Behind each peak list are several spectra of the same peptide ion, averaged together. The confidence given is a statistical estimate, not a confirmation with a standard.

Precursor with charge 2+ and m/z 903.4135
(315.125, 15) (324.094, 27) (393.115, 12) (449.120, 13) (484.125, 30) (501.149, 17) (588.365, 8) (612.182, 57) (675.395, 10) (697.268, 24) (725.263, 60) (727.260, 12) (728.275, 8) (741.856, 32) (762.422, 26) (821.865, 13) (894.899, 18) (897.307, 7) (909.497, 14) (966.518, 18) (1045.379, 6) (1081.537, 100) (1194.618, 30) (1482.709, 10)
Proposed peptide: YC(cam)C(cam)QIN(deam)GFSSLNLTK, probability 99%
Formula: C77H120N20O26S2
Theoretical neutral mass: 1804.8124 Da
Intensity explained: 88%
Bond coverage: 10 of 14
Order not fixed by the main ion series: L11-K15
Ions assigned: y5+ (588.365), y6+ (675.395), y7+ (762.422), y8+ (909.497), y9+ (966.518), y10+ (1081.537), y11+ (1194.618), y13+ (1482.709), y13++ (741.856), y14++ (821.865), b2+ (324.094), b3+ (484.125), b4+ (612.182), b5+ (725.263), b7+ (897.307), a5+ (697.268), p-NH3++ (894.899), int. C(cam)C(cam)Q (449.120)

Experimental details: Organism of origin: Zea mays. Fragmentation: CID.